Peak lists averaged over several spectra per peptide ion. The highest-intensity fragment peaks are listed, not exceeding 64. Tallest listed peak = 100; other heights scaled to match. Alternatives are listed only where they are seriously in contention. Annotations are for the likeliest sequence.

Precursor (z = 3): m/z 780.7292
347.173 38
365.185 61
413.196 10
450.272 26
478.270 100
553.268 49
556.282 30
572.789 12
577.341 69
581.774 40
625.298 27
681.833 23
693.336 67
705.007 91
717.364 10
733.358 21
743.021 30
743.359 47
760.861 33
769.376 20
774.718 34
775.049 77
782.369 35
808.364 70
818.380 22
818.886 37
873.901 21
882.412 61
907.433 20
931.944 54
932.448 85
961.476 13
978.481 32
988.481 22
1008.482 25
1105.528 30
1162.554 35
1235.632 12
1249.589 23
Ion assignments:
- 347.17: y5 2+
- 365.19: b3
- 413.20: int. PTVD
- 450.27: a4
- 478.27: b4
- 553.27: y9 2+
- 556.28: y4
- 577.34: b5
- 581.77: y10 2+
- 625.30: y11 2+
- 681.83: y12 2+
- 693.34: y5
- 705.01: y19 3+
- 717.36: b14 2+
- 743.02: y20 3+
- 743.36: y20 3+ isotope
- 760.86: y14 2+
- 774.72: precursor-H2O 3+
- 775.05: precursor-NH3 3+
- 808.36: y6
- 818.38: y15 2+
- 818.89: y15 2+ isotope
- 873.90: y16-NH3 2+
- 882.41: y16 2+
- 907.43: y7
- 931.94: y17 2+
- 932.45: y17 2+ isotope
- 961.48: b9-NH3
- 978.48: b9
- 988.48: y18 2+
- 1008.48: y8
- 1105.53: y9
- 1162.55: y10
- 1235.63: b12
- 1249.59: y11
Potential peptides:
#1 INHLVQN[Deamidated]GTLSGPTVDHSFFR: 0.98
Modifications: deamidation on N7 | Chemical formula: C104H158N30O32 | Theoretical neutral mass: 2339.1658 Da | Intensity explained: 94% | Bonds covered: 16 of 20 | Order taken from the database: G8-T9, S18-R21

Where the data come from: The sample originates from Zea mays. Peptide fragmentation: CID.